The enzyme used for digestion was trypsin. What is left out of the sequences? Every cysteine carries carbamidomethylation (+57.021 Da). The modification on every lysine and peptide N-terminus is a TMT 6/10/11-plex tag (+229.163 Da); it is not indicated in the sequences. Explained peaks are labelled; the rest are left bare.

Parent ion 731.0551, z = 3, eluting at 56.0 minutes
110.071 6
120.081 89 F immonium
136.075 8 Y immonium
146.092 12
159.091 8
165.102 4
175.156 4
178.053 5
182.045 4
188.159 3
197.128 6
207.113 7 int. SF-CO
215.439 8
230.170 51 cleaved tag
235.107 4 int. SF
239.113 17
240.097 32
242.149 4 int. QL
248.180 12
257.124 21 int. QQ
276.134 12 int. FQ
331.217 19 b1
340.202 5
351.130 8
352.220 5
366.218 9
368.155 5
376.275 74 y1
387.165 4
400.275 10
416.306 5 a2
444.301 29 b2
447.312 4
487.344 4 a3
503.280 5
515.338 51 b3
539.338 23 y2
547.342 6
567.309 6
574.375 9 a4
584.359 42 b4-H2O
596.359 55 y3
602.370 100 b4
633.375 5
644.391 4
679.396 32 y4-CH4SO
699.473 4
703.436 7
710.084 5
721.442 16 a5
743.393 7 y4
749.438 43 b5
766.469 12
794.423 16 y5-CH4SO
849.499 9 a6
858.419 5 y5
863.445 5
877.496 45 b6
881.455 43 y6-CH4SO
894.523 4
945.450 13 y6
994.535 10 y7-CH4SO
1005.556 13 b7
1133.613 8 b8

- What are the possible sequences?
  TIASFQQQLSDM(ox)GYK (prob. 0.99)

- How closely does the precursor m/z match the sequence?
  Theory gives m/z 731.0538; the error is then +1.7 ppm.

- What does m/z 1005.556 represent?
  m/z 1005.556, ion b7, the first 7 residues (TIASFQQ), charge 1+.

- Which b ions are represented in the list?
  b1, b2, b3, b4, b5, b6, b7 and b8.

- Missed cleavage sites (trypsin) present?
  No missed cleavages.